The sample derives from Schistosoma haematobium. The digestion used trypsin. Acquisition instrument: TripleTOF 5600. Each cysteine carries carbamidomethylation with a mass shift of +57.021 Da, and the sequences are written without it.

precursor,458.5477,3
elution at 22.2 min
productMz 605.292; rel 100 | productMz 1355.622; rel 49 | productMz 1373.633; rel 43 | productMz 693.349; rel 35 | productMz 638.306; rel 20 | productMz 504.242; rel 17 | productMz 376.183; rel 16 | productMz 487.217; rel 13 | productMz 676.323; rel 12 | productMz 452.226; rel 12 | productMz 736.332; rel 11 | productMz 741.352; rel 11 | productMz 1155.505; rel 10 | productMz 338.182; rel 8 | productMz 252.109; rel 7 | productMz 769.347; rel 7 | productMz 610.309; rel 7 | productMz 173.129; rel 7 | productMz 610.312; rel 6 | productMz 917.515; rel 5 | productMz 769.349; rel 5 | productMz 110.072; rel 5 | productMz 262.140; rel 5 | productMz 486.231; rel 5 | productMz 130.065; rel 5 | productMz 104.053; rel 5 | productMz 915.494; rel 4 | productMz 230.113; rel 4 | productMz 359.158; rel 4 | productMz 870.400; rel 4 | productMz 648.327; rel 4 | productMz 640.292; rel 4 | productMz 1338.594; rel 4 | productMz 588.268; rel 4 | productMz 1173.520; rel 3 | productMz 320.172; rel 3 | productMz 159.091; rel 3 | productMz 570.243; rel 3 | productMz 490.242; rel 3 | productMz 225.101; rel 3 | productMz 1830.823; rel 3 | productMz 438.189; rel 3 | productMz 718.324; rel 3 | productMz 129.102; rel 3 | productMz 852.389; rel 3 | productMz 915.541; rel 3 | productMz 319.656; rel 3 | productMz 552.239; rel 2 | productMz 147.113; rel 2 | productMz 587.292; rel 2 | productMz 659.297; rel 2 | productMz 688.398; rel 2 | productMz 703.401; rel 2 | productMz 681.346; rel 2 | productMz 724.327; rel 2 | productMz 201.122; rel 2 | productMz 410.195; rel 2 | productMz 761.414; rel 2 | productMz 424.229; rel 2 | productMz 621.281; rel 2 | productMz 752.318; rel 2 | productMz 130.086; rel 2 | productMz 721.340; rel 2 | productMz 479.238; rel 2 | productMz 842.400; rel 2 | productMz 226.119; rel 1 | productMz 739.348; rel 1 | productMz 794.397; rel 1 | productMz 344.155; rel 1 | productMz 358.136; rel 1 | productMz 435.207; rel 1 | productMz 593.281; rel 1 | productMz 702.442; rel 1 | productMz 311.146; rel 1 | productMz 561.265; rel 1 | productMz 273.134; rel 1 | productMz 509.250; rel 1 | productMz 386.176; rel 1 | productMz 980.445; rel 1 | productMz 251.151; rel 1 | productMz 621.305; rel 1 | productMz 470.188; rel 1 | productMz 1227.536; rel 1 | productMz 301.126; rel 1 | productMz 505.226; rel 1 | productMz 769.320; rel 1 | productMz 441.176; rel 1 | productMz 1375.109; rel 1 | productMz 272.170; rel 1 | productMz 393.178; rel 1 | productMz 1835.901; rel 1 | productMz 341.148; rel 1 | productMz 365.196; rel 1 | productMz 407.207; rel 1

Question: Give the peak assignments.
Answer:
* 147.113 = y1 +K
* 262.140 = y2 +D
* 376.183 = y3 +N
* 504.242 = y4 +Q
* 605.292 = y5 +T
* 736.332 = y6 +M
* 1173.520 = y9 +HNW
* 201.122 = b2 +SL
* 338.182 = b3 +H
* 452.226 = b4 +N
* 638.306 = b5 +W
* 319.656 = b5(2+)
* 769.347 = b6 +M
* 870.400 = b7 +T
* 1227.536 = b10 +QND
* 129.102 = y1-H2O
* 130.086 = y1-NH3
* 359.158 = y3-NH3
* 486.231 = y4-H2O
* 487.217 = y4-NH3
* 588.268 = y5-NH3
* 718.324 = y6-H2O
* 1155.505 = y9-H2O
* 320.172 = b3-H2O
* 621.281 = b5-NH3
* 311.146 = b5-NH3(2+)
* 752.318 = b6-NH3
* 852.389 = b7-H2O
* 980.445 = b8-H2O
* 173.129 = a2
* 424.229 = a4
* 610.312 = a5
* 741.352 = a6
* 842.400 = a7
* 1373.633 = precursor
* 230.113 = int TQ
* 251.151 = int LH
* 252.109 = int HN
* 344.155 = int TQN
* 358.136 = int QND
* 365.196 = int LHN
* 438.189 = int HNW
* 104.053 = imm M
* 110.072 = imm H
* 159.091 = imm W

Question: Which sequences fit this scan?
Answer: SLHNWMTQNDK, probability 0.99

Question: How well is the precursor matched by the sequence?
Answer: Since the calculated m/z is 458.5471, the error works out to +1.4 ppm.

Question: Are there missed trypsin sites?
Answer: Count: 0.

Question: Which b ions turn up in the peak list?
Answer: b2, b3, b4, b5, b6, b7 and b10.

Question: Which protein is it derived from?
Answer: EF-hand domain-containing protein (MS3_00003134, A0A922LNM1), residues 113 to 123; it is shared, with other genes numbering 1.